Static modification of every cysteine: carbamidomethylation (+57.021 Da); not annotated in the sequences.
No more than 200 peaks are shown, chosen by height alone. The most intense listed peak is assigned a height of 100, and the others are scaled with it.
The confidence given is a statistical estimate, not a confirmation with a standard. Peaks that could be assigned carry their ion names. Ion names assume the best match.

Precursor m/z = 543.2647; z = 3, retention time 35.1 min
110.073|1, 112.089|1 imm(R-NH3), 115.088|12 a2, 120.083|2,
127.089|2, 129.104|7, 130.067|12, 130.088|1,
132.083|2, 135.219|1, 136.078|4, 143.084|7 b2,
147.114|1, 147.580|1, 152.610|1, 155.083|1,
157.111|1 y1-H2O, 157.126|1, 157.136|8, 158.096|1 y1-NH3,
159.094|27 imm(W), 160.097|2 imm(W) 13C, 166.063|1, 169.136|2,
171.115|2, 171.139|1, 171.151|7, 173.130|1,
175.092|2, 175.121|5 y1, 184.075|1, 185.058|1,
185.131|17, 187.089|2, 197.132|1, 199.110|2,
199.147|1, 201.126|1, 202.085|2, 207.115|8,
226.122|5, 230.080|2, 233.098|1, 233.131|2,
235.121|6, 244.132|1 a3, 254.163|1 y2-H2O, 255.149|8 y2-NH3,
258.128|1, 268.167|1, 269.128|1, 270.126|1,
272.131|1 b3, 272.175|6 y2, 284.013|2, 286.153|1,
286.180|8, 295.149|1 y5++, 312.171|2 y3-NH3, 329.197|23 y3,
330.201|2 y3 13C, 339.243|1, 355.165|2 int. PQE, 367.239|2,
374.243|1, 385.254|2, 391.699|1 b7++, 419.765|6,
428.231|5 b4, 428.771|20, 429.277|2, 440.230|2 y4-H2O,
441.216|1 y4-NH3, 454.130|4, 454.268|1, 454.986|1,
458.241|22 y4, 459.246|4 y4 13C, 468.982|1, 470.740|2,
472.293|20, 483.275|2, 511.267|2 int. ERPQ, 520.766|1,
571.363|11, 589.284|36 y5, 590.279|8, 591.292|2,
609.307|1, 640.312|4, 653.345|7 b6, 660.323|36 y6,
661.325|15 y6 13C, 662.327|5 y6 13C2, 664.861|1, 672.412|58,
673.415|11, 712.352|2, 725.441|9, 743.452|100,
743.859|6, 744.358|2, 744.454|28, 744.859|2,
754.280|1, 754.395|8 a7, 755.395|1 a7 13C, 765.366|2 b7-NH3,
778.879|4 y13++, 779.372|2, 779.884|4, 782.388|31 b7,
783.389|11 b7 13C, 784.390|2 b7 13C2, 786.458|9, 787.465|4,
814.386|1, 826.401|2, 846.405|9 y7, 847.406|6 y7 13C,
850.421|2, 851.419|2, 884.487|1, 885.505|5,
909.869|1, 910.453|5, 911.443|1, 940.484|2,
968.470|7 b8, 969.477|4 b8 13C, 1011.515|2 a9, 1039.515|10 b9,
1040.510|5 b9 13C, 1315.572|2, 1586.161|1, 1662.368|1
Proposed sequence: AAERPQEWAMEGPR
Match probability: 99%
Calculated mass: 1626.7573 Da
Precursor error: +9.2 ppm
Protein match: NF-kappa-B inhibitor alpha (NFKBIA, P25963)
Position in protein: 4-17
Order not fixed by the main ion series: P5-Q6

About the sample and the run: The sample analysed here came from Homo sapiens. Fragmented by HCD.